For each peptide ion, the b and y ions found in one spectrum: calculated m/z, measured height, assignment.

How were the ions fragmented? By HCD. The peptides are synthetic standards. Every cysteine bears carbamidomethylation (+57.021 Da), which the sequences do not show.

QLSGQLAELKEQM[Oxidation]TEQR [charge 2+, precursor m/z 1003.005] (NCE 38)
386.203 [100.0] <b4>
303.178 [75.1] <y2>
242.150 [52.3] <b2>
937.404 [35.4] <y7>
175.119 [32.2] <y1>
1065.499 [29.2] <y8>
432.220 [28.6] <y3>
1307.626 [25.8] <y10>
1378.663 [24.5] <y11>
533.268 [23.3] <y4>
808.362 [13.9] <y6>
329.182 [13.4] <b3>
1178.583 [13.0] <y9>
810.406 [12.2] <y13++>
514.262 [7.8] <b5>

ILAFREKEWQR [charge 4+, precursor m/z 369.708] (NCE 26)
454.914 [100.0] <y10+++>
417.219 [80.2] <y9+++>
625.325 [68.8] <y9++>
589.807 [49.4] <y8++>
489.257 [15.4] <y3>
618.299 [8.0] <y4>
393.540 [4.3] <y8+++>
175.119 [4.2] <y1>
303.178 [4.1] <y2>
516.273 [3.4] <y7++>
227.175 [2.5] <b2>
245.132 [1.2] <y3++>

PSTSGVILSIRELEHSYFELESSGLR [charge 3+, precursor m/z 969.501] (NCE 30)
175.119 [100.0] <y1>
1189.621 [71.0] <y20++>
1200.589 [59.4] <y10>
1194.608 [46.5] <b21++>
1287.622 [46.1] <y11>
1037.526 [44.9] <y9>
185.092 [44.1] <b2>
890.458 [43.5] <y8>
529.262 [43.2] <b6>
842.462 [42.7] <b9>
1133.079 [40.9] <y19++>
853.957 [23.7] <b16++>
712.844 [22.2] <y12++>
519.289 [20.9] <y5>
761.415 [19.3] <y7>
1076.537 [18.4] <y18++>
642.346 [18.0] <b7>

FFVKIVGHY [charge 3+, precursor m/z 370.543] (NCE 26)
481.777 [100.0] <y8++>
408.242 [55.6] <y7++>
358.708 [50.5] <y6++>
588.314 [44.5] <y5>
475.230 [43.7] <y4>
376.162 [34.8] <y3>
716.409 [29.2] <y6>
295.144 [21.7] <b2>
319.140 [17.5] <y2>
182.081 [10.7] <y1>
394.213 [5.2] <b3>
635.392 [2.6] <b5>
294.661 [2.5] <y5++>
815.477 [2.4] <y7>
238.119 [2.3] <y4++>
522.307 [2.0] <b4>
318.199 [1.6] <b5++>
464.774 [1.4] <b8++>
261.657 [1.2] <b4++>
791.481 [1.2] <b7>

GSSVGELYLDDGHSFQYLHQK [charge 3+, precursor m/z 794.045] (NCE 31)
794.381 [100.0] <y13++>
1025.487 [71.2] <y17++>
875.913 [54.5] <y14++>
412.230 [47.5] <y3>
932.455 [33.6] <y15++>
1050.537 [24.9] <y8>
737.839 [24.2] <y12++>
275.171 [21.8] <y2>
680.326 [19.0] <y11++>
688.378 [16.7] <y5>
1244.617 [16.0] <y10>
1359.644 [13.5] <y11>
1474.671 [13.3] <y12>
147.113 [12.3] <y1>
963.505 [12.1] <y7>
996.976 [11.6] <y16++>
525.314 [10.7] <y4>
232.093 [10.7] <b3>
145.061 [10.2] <b2>
622.812 [9.3] <y10++>
1075.021 [9.2] <y18++>
816.436 [8.9] <y6>
1187.596 [8.1] <y9>
594.301 [7.4] <y9++>
1118.537 [5.7] <y19++>
331.161 [5.6] <b4>
1587.755 [4.8] <y13>
630.309 [4.0] <b7>
388.183 [3.7] <b5>
1750.818 [2.8] <y14>

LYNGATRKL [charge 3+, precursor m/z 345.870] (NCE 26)
645.404 [100.0] <y6>
461.759 [68.5] <y8++>
380.227 [63.0] <y7++>
759.447 [36.5] <y7>
517.346 [33.4] <y4>
323.206 [28.5] <y6++>
588.383 [18.4] <y5>
452.754 [7.5] <b8++>
132.102 [6.5] <y1>
277.155 [5.7] <b2>
416.298 [5.4] <y3>
294.695 [4.0] <y5++>
260.197 [3.0] <y2>
259.176 [2.3] <y4++>

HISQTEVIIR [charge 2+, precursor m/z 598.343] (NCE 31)
945.536 [100.0] <y8>
251.150 [42.8] <b2>
1058.620 [25.7] <y9>
175.119 [14.2] <y1>
730.446 [9.2] <y6>
858.504 [7.5] <y7>
500.355 [4.3] <y4>

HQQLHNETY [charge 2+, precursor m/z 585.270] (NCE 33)
444.210 [100.0] <b7++>
379.688 [88.4] <b6++>
322.667 [39.9] <b5++>
507.267 [35.9] <b4>
644.326 [33.5] <b5>
494.733 [32.8] <b8++>
266.125 [28.2] <b2>
283.129 [23.4] <y2>
182.081 [17.5] <y1>
394.183 [15.4] <b3>
663.273 [13.8] <y5>
887.412 [13.7] <b7>
758.369 [11.8] <b6>
1032.474 [4.5] <y8>
904.416 [3.7] <y7>
776.357 [2.6] <y6>
526.214 [1.5] <y4>

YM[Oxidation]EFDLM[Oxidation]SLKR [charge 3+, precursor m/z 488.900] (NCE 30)
577.797 [100.0] <y9++>
503.330 [89.7] <y4>
513.276 [63.7] <y8++>
651.315 [57.3] <y10++>
382.228 [50.4] <y6++>
439.742 [43.4] <y7++>
311.106 [41.6] <b2>
175.119 [39.2] <y1>
878.476 [36.0] <y7>
650.365 [35.2] <y5>
763.449 [23.4] <y6>
702.244 [22.7] <b5>
303.214 [21.4] <y2>
325.686 [18.7] <y5++>
416.298 [17.2] <y3>
1025.545 [16.8] <y8>
440.149 [11.7] <b3>
815.328 [7.1] <b6>
252.169 [4.5] <y4++>

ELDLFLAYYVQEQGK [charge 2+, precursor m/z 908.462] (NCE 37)
358.161 [100.0] <b3>
332.193 [60.4] <y3>
461.235 [52.4] <y4>
589.294 [52.4] <y5>
688.362 [48.1] <y6>
851.426 [37.2] <y7>
1085.526 [34.0] <y9>
204.134 [33.0] <y2>
1014.489 [32.0] <y8>
471.245 [21.4] <b4>
1198.610 [21.0] <y10>
243.134 [20.9] <b2>
618.313 [12.9] <b5>
1345.679 [9.2] <y11>
147.113 [8.8] <y1>
802.435 [2.4] <b7>
731.397 [2.0] <b6>
1458.763 [1.4] <y12>
1573.790 [1.1] <y13>